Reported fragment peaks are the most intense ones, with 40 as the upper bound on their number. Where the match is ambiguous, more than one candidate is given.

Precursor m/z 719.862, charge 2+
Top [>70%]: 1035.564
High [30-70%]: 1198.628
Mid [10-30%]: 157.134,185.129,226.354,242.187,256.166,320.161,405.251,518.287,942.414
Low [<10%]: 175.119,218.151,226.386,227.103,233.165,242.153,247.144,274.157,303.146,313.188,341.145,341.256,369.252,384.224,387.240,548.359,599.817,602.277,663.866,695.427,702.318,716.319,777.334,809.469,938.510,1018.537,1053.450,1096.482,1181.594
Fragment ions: 303.146 = y2+ +HF | 602.277 = y5+ +PMA | 716.319 = y6+ +N | 942.414 = y8+ +PE | 185.129 = b2+ +AI | 256.166 = b3+ +A | 369.252 = b4+ +L | 1053.450 = y9-NH3+ | 157.134 = a2+ | 341.256 = a4+
Proposed peptides: {"AIALQPENPMAHF": "high"}
Chemical formula: C65H99N17O18S; Theoretical neutral mass: 1437.7075 Da; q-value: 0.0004; Protein: Regulator of microtubule dynamics protein 3 (RMDN3, Q96TC7); Protein positions: 355-367; Measured neutral mass: 1437.709 Da; Specificity: one end was not made by the enzyme; Order taken from the database: A1-I2, P6-E7, P9-A11, H12-F13

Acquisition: The sample derives from Homo sapiens. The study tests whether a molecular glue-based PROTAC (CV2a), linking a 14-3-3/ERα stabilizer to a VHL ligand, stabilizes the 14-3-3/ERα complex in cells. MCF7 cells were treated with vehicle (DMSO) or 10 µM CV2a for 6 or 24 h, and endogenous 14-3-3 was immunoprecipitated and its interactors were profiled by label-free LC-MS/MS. Sample conditions: strain: MCF7; material: cells; extract: pan-14-3-3 immunoprecipitation. Protein digestion was performed with trypsin. Mass spectrometer: Orbitrap Exploris 480. Fragmentation method: HCD.